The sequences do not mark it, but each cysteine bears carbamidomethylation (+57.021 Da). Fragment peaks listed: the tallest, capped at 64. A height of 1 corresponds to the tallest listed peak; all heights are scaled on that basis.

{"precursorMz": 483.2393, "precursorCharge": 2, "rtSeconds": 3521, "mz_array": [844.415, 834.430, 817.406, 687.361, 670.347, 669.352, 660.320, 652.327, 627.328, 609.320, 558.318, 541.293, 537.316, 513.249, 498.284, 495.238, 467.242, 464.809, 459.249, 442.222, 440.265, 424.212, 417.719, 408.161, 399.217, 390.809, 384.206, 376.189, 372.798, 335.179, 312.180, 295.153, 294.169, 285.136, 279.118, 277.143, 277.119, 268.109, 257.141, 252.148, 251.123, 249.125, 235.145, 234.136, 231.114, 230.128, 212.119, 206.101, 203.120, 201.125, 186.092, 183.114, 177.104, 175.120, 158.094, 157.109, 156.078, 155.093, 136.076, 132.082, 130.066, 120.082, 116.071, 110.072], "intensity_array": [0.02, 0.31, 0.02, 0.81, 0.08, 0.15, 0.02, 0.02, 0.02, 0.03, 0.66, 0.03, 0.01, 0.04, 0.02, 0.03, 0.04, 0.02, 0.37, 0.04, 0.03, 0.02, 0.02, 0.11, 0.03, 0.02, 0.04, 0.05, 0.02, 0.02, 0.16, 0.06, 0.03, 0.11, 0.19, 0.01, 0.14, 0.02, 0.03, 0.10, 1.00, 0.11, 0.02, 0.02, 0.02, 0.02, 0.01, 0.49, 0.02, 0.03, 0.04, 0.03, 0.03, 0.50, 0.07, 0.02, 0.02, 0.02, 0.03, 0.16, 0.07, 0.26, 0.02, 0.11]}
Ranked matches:
* MFEVFHR - 99%
Mods: none
Molecular formula: C45H64N12O10S
Calculated mass: 964.4589 Da
Precursor error: +5.3 ppm
Protein: Ectonucleoside triphosphate diphosphohydrolase 4 (ENTPD4, Q9Y227)
Observed mass: 964.464 Da
Stretches of unproven order: none
Interpreted peaks:
  110.072 imm(H)
  120.082 imm(F)
  157.109 y(1)-H2O
  158.094 y(1)-NH3
  175.120 y(1)
  249.125 int. FE-CO
  251.123 a(2)
  257.141 int. FH-CO
  277.119 int. FE
  279.118 b(2)
  285.136 int. FH
  294.169 y(2)-H2O
  295.153 y(2)-NH3
  312.180 y(2)
  335.179 y(5)-H2O^2+
  376.189 int. FEV
  384.206 int. VFH
  408.161 b(3)
  417.719 y(6)^2+
  442.222 y(3)-NH3
  459.249 y(3)
  513.249 int. EVFH
  541.293 y(4)-NH3
  558.318 y(4)
  669.352 y(5)-H2O
  687.361 y(5)
  817.406 y(6)-NH3
  834.430 y(6)

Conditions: This sample is of Homo sapiens origin. How were the ions fragmented? By HCD.